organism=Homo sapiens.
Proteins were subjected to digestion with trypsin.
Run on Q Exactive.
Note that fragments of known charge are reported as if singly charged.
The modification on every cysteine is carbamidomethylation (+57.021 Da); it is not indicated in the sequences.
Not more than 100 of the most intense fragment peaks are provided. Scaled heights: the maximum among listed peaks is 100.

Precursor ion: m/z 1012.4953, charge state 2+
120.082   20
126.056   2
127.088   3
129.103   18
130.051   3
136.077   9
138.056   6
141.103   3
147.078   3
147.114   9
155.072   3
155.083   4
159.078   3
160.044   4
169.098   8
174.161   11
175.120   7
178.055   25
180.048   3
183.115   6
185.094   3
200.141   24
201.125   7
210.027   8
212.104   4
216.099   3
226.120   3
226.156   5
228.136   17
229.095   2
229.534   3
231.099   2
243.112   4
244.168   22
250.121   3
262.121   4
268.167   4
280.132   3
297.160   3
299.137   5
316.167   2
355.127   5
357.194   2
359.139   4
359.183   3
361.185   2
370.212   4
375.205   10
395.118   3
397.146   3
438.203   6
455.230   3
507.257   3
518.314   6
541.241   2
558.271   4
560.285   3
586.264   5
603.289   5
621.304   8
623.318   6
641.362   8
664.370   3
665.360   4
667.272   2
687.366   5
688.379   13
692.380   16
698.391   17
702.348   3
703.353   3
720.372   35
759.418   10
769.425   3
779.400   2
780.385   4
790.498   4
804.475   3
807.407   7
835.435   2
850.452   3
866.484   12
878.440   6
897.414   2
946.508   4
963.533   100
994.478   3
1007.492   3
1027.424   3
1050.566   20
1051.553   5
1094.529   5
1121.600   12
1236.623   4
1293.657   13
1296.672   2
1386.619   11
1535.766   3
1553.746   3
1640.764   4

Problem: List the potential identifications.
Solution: NLFNNQGN(deam)ASPPAGPSNVPK
Est. probability: 99%
Other possibilities: n/a

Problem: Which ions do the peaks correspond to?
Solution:
120.082 → imm(F)
127.088 → internal GP-CO
129.103 → y1-H2O+
141.103 → internal PA-CO
147.114 → y1+
155.083 → internal GP
159.078 → internal AS
169.098 → internal PA
185.094 → internal SP
200.141 → a2+
226.120 → internal PAG
226.156 → y2-H2O+
228.136 → b2+
229.095 → internal NN
243.112 → internal NQ
244.168 → y2+
262.121 → internal FN
299.137 → internal PSN
357.194 → b3-H2O+
375.205 → b3+
507.257 → internal PPAGPS
586.264 → b5-NH3+
603.289 → b5+
641.362 → y6+
698.391 → y7+
702.348 → y15-H2O++
769.425 → y8+
866.484 → y9+
946.508 → y10-NH3+
963.533 → y10+
1050.566 → y11+
1121.600 → y12+
1236.623 → y13+
1293.657 → y14+
1535.766 → y16+

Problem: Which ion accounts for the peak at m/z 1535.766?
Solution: m/z 1535.766 is due to y16+, that is, the last 16 residues (NQGNASPPAGPSNVPK), charge 1+.

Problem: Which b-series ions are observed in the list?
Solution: b2, b3 and b5.